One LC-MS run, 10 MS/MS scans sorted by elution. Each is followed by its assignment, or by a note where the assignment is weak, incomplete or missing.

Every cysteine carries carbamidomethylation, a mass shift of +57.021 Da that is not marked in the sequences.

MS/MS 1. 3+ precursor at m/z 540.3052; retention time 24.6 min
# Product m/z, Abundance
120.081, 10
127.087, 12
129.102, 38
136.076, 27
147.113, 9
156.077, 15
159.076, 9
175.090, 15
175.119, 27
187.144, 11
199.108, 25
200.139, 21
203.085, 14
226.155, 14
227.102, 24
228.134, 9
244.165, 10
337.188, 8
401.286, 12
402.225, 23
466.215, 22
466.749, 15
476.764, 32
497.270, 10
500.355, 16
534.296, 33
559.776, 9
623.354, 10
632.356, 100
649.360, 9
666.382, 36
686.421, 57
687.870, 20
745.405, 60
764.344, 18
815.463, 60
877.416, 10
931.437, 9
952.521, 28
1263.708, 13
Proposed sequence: KPEPTLHEGEVLIR via the M+1 peak (0.99)
Modified residues: none; Calculated monoisotopic mass: 1616.8886 Da; Matched intensity: 71%; Precursor neutral mass: 1617.894 Da (M+1 peak)
Annotated peaks:
ion	m/z
y1	175.119
int PT	199.108
b2	226.155
int PE	227.102
b3-H2O	337.188
y3	401.286
b7++	402.225
b8++	466.749
y8++	476.764
y13+++	497.270
y4	500.355
prec-NH3+++	534.296
b10++	559.776
y11-H2O++	623.354
y11++	632.356
b6-NH3	649.360
b6	666.382
y6	686.421
y12-H2O++	687.870
y13++	745.405
y7	815.463
y8	952.521
y11	1263.708

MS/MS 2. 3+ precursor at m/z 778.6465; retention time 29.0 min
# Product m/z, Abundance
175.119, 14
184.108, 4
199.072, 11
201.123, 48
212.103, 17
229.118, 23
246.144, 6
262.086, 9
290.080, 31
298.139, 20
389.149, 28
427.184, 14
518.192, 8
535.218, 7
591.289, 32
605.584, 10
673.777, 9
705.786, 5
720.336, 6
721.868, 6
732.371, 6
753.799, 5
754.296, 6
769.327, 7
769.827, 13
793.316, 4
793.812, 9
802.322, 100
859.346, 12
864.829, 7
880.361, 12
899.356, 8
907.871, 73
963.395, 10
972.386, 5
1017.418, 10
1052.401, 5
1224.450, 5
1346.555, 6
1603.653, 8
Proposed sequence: DLCEPNPCGSNAHCEPGFDR via the M+2 peak (0.99)
Modified residues: only the fixed ones; Calculated monoisotopic mass: 2330.9103 Da; Matched intensity: 80%; Precursor neutral mass: 2332.918 Da (M+2 peak)
Annotated peaks:
ion	m/z
y1	175.119
int PN-CO	184.108
a2	201.123
int PN	212.103
b2	229.118
int CE-CO	262.086
int CE	290.080
b3	389.149
b4	518.192
y5	591.289
y12++	673.777
y6	720.336
y13++	753.799
y13++ isotope	754.296
y14-H2O++	793.316
y14-NH3++	793.812
y14++	802.322
y15++	859.346
y7	880.361
y16-NH3++	899.356
y16++	907.871
y17-H2O++	963.395
y17++	972.386
y8	1017.418
y18++	1052.401
y12	1346.555

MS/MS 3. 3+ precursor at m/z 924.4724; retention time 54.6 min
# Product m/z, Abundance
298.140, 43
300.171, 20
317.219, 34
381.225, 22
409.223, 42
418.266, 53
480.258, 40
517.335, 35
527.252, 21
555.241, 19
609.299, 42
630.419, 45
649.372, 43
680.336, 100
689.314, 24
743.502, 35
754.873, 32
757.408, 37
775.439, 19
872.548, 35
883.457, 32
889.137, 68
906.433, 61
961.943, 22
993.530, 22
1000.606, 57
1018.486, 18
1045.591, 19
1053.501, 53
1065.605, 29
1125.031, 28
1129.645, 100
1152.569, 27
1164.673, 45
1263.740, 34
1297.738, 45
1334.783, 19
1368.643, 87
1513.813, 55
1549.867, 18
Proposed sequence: DENFEERIWNTAVVIDNHGIVLGK via the M+3 peak (0.70) / DEN[Deamidated]FEERIWNTAVVIDNHGIVLGK via the M+2 peak (0.20)
A deamidated peptide is hard to tell from a heavier isotope of the unmodified one.
Precursor neutral mass: 2770.395 Da (M+3 peak)
Annotated peaks, taking the likeliest candidate:
ion	m/z
y3	317.219
y15++	775.439
y10	1065.605
y11	1164.673
y12	1263.740
y13	1334.783
y15	1549.867

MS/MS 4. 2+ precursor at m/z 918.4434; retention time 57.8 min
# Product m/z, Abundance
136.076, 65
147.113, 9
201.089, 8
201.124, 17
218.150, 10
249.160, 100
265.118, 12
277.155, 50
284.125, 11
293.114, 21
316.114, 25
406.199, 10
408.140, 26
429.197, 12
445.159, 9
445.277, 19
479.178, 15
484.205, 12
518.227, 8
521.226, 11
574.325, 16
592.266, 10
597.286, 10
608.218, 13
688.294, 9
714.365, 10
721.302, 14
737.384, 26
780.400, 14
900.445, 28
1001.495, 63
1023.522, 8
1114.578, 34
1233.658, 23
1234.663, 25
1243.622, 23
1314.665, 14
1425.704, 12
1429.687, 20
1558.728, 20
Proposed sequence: IYEDAEITYYENLAK via the M+1 peak (0.99)
Modified residues: none; Calculated monoisotopic mass: 1833.8673 Da; Matched intensity: 82%; Precursor neutral mass: 1834.872 Da (M+1 peak)
Annotated peaks:
ion	m/z
imm. Y	136.076
y1	147.113
int AE	201.089
y2-NH3	201.124
y2	218.150
a2	249.160
int TY	265.118
b2	277.155
int YE	293.114
int EDA	316.114
b3	406.199
int YED	408.140
int DAEI	429.197
int EDAE	445.159
y4	445.277
int YEDA	479.178
b4	521.226
y5	574.325
b5	592.266
b6	721.302
y6	737.384
y7	900.445
y8	1001.495
y9	1114.578
y10	1243.622
y11	1314.665
y12	1429.687
y13	1558.728

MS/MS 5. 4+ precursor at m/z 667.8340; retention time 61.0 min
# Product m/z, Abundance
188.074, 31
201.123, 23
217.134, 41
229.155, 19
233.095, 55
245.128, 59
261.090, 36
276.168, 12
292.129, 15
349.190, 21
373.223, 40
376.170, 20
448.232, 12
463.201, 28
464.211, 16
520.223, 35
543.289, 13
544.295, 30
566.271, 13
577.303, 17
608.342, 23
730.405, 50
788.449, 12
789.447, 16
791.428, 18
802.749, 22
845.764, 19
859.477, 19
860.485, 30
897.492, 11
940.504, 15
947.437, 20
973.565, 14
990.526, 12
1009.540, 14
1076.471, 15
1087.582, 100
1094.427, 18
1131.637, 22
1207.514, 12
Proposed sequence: MENFQHSYGLPFKPAQTLLDMAK via the M+2 peak (0.99)
Modified residues: none; Calculated monoisotopic mass: 2665.3033 Da; Matched intensity: 63%; Precursor neutral mass: 2667.307 Da (M+2 peak)
Annotated peaks:
ion	m/z
y2-NH3	201.123
int PF-CO	217.134
a2	233.095
int PF	245.128
b2	261.090
y3	349.190
int PFK	373.223
y4	464.211
y10++	544.295
y5	577.303
y11++	608.342
y13++	730.405
y7	791.428
y21+++	802.749
y22+++	845.764
y17++	940.504
y9	990.526
y10	1087.582
b9	1094.427
b10	1207.514

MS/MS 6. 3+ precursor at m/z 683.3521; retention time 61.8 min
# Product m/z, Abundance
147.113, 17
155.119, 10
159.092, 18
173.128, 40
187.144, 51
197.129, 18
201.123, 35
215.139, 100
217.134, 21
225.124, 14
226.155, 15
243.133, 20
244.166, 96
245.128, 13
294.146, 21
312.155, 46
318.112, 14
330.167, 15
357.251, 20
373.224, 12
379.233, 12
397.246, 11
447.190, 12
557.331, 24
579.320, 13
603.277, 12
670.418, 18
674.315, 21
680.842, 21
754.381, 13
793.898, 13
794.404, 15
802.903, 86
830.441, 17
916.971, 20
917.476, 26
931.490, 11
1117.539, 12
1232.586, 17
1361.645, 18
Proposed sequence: EISIPFKDDATCLAELPK via the M+1 peak (0.99)
Modified residues: only the fixed ones; Calculated monoisotopic mass: 2046.0343 Da; Matched intensity: 75%; Precursor neutral mass: 2047.034 Da (M+1 peak)
Annotated peaks:
ion	m/z
y1	147.113
int IS-CO	173.128
int IS	201.123
a2	215.139
int PF-CO	217.134
b2-H2O	225.124
y2-H2O	226.155
b2	243.133
y2	244.166
int PF	245.128
b3-H2O	312.155
b3	330.167
y3	357.251
int PFK	373.224
y5	557.331
int PFKDD	603.277
y6	670.418
int PFKDDA	674.315
y12++	680.842
y13++	754.381
y14-H2O++	793.898
y14-H2O++ isotope	794.404
y14++	802.903
y7	830.441
y8	931.490
y10	1117.539
y11	1232.586

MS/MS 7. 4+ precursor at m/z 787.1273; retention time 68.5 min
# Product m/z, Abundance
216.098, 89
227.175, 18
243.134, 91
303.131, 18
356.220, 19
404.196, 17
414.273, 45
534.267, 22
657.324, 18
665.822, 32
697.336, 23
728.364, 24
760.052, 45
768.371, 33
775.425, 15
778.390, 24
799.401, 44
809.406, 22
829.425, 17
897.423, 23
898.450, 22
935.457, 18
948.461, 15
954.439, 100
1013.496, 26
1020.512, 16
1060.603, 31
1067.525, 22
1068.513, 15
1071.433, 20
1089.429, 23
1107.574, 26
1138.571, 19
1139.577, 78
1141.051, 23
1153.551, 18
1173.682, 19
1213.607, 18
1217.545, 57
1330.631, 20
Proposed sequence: SQSSNDTFPAAMHIATAMEIEHTLM[Oxidation]PGLK via the M+1 peak (0.30) / SQSSNDTFPAAMHIATAM[Oxidation]EIEHTLMPGLK via the M+1 peak (0.25) / another sequence or form (0.45)
The site of the modification is ambiguous.
Precursor neutral mass: 3144.480 Da (M+1 peak)
Annotated peaks, taking the likeliest candidate:
ion	m/z
b2	216.098
b3	303.131
y4	414.273
y21+++	760.052
y15++	829.425
y21-CH4SO++	1107.574
y21++	1139.577

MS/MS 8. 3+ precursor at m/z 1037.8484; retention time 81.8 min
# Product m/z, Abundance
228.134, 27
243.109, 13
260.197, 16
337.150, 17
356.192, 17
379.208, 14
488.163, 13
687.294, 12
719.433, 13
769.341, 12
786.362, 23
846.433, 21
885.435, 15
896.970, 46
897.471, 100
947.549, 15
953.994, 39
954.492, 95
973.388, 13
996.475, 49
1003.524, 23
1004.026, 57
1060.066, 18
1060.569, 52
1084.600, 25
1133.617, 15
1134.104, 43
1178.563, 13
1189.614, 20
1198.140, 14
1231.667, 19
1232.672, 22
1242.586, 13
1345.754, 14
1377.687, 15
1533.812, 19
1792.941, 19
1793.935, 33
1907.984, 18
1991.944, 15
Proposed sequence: LNQDDEQFLVN[Deamidated]PYGMLFHEVTASSLIK via the M+2 peak (0.60) / LNQDDEQ[Deamidated]FLVNPYGMLFHEVTASSLIK via the M+2 peak (0.25) / LNQDDEQFLVNPYGMLFHEVTASSLIK via the M+3 peak (0.05)
A deamidated peptide is hard to tell from a heavier isotope of the unmodified one.
Precursor neutral mass: 3110.523 Da (M+2 peak)
Annotated peaks, taking the likeliest candidate:
ion	m/z
b2	228.134
int NQ	243.109
y2	260.197
b3	356.192
int QDDE	488.163
y7	719.433
y16++	896.970
y16++ isotope	897.471
y9	947.549
y17++	954.492
b8-NH3	973.388
y18++	1004.026
y19++	1060.569
y10	1084.600
y20++	1134.104
y21-NH3++	1189.614
y21++	1198.140
y11	1231.667
y11 isotope	1232.672
y24++	1377.687
y16	1792.941
y16 isotope	1793.935
y17	1907.984

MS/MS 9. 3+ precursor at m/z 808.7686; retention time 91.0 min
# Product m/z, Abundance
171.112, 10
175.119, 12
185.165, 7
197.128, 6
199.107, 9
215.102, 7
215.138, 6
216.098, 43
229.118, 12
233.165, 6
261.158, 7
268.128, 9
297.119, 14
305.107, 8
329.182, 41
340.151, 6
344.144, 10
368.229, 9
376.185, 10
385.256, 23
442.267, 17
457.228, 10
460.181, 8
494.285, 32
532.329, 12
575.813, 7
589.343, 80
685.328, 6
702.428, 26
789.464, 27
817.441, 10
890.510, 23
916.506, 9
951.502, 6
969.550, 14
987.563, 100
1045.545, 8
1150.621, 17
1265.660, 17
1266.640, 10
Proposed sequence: TNLLFLDVELDYPTSLGFPLR via the M+1 peak (0.99)
Modified residues: none; Calculated monoisotopic mass: 2422.2784 Da; Matched intensity: 88%; Precursor neutral mass: 2423.284 Da (M+1 peak)
Annotated peaks:
ion	m/z
int LG	171.112
y1	175.119
int PT	199.107
int DV	215.102
b2	216.098
int LD	229.118
int LF-CO	233.165
int LF	261.158
b3	329.182
int DVE	344.144
y3-NH3	368.229
int FLD	376.185
y3	385.256
b4	442.267
int LDVE	457.228
y9++	494.285
y4	532.329
y10++	575.813
b5	589.343
b6	702.428
y7	789.464
b7	817.441
y8	890.510
b8	916.506
y9-H2O	969.550
y9	987.563
b9	1045.545
y10	1150.621
y11	1265.660

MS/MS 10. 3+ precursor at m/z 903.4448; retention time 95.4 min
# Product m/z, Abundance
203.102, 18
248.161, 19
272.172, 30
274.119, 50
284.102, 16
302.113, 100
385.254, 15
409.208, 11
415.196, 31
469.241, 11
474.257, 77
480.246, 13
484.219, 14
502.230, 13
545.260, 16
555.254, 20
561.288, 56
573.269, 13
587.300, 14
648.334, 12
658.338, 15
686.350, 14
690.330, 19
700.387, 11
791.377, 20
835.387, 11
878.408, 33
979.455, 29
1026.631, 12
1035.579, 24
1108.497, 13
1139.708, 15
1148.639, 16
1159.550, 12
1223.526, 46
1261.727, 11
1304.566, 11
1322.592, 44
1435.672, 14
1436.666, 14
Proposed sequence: DWLSALTTEAALIVDETSTESPETK via the M+1 peak (0.99)
Modified residues: none; Calculated monoisotopic mass: 2706.3124 Da; Matched intensity: 72%; Precursor neutral mass: 2707.313 Da (M+1 peak)
Annotated peaks:
ion	m/z
int TT	203.102
y2	248.161
a2	274.119
b2-H2O	284.102
b2	302.113
b3	415.196
y4	474.257
b4-H2O	484.219
b4	502.230
b5-H2O	555.254
y5	561.288
b5	573.269
b6	686.350
y6	690.330
y7	791.377
y8	878.408
y9	979.455
y10	1108.497
y11	1223.526
y12	1322.592
y13	1435.672
y13 isotope	1436.666

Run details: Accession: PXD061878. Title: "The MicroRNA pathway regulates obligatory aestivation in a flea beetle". This sample is of Psylliodes chrysocephalus origin. Recorded for this sample: material: whole body, adult females (pool of 4). The proteins were cleaved with trypsin. Instrument: Q Exactive (fragmentation by HCD).